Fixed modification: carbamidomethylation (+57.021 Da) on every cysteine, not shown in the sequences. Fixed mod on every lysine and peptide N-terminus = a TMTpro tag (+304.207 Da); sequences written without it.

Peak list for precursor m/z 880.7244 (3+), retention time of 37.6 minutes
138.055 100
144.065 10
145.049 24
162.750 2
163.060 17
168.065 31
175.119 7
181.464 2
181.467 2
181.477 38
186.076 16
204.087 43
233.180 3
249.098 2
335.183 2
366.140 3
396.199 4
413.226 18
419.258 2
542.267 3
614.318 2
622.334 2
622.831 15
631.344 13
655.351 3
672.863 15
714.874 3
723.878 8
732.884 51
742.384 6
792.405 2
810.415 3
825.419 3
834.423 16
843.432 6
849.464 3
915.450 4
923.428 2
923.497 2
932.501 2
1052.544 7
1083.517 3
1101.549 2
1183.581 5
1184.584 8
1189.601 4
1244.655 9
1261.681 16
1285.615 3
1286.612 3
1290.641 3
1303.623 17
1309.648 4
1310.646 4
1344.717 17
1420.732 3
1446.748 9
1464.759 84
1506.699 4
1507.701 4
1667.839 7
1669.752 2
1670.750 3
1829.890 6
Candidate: N[Glycan:HexNAc2Hex6]TSLEHTR
Certainty: 90%
Modifications: an N-glycan of composition HexNAc2Hex6 on N1
Intensity explained: 64%
Backbone bonds with an ion: 6 of 7
From protein: Protein disulfide-isomerase TMX3 (Tmx3, Q8BXZ1)
Protein positions: 261-268
Precursor neutral mass: 2639.151 Da
Assignments:
138.055 100 HexNAc fragment oxonium
144.065 10 HexNAc fragment oxonium
145.049 24 ?
162.750 2 ?
163.060 17 ?
168.065 31 HexNAc-2H2O oxonium
175.119 7 y1
181.464 2 ?
181.467 2 ?
181.477 38 ?
186.076 16 HexNAc-H2O oxonium
204.087 43 HexNAc oxonium
233.180 3 ?
249.098 2 ?
335.183 2 ?
366.140 3 HexHexNAc oxonium
396.199 4 y3-NH3
413.226 18 y3
419.258 2 b1
542.267 3 y4
614.318 2 ?
622.334 2 ?
622.831 15 ?
631.344 13 Y0²⁺
655.351 3 y5
672.863 15 ?
714.874 3 ?
723.878 8 ?
732.884 51 Y1²⁺
742.384 6 y6
792.405 2 ?
810.415 3 ?
825.419 3 y7-H2O
834.423 16 Y2²⁺
843.432 6 y7
849.464 3 b5
915.450 4 Y3²⁺
923.428 2 ?
923.497 2 ?
932.501 2 ?
1052.544 7 ?
1083.517 3 ?
1101.549 2 ?
1183.581 5 ?
1184.584 8 ?
1189.601 4 ?
1244.655 9 ?
1261.681 16 Y0
1285.615 3 ?
1286.612 3 ?
1290.641 3 ?
1303.623 17 ?
1309.648 4 ?
1310.646 4 ?
1344.717 17 ?
1420.732 3 ?
1446.748 9 ?
1464.759 84 Y1
1506.699 4 ?
1507.701 4 ?
1667.839 7 Y2
1669.752 2 ?
1670.750 3 ?
1829.890 6 Y3

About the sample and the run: Species listed for the study: Homo sapiens and Mus musculus. Conditions of this sample: run type: fraction series; material: hippocampus; tmt channels: wild type and Crbn knockout mice (4 each); fraction: 7. Enzymatic digestion was performed using trypsin. Instrument: Orbitrap Eclipse (fragmentation by HCD).